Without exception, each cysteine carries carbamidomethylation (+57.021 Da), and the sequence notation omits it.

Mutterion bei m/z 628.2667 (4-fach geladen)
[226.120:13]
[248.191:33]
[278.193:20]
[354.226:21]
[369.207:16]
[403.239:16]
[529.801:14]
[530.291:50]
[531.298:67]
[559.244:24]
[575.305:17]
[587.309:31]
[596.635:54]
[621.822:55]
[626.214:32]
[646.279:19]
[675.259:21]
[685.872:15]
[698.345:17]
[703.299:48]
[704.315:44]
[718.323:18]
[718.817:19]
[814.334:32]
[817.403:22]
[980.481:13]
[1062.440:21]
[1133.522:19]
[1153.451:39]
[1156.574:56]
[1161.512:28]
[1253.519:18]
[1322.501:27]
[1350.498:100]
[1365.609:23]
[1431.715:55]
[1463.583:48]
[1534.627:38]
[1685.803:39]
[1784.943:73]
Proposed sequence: QESCS[+79.9663]PHHPQVLAQQGSGSS[+79.9663]PK[+4.0251] (40%); else QES[+79.9663]CSPHHPQVLAQQGSGSS[+79.9663]PK[+4.0251] (10%); else QESCS[+79.9663]PHHPQVLAQQGSGS[+79.9663]SPK[+4.0251] (5%)
The fragments leave the site open.
Fragment assignments, assuming the first:
| m/z | ion |
|---|---|
| 248.191 | y2 +PK[+4.0251] |
| 559.244 | y5 +GSS[+79.9663] |
| 646.279 | y6 +S |
| 703.299 | y7 +G |
| 814.334 | y8-NH3 |
| 626.214 | b10-NH3++ |
| 1350.498 | b11-NH3 |
| 675.259 | b11-H2O++ |
| 1463.583 | b12-NH3 |
| 1534.627 | b13-NH3 |

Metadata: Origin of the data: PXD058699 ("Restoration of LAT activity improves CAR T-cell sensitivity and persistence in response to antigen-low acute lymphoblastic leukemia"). This sample is of Homo sapiens origin. The protease here was trypsin. The mass spectrometer was Q Exactive HF-X. Charge deconvolution was applied to those fragments whose charge was readable.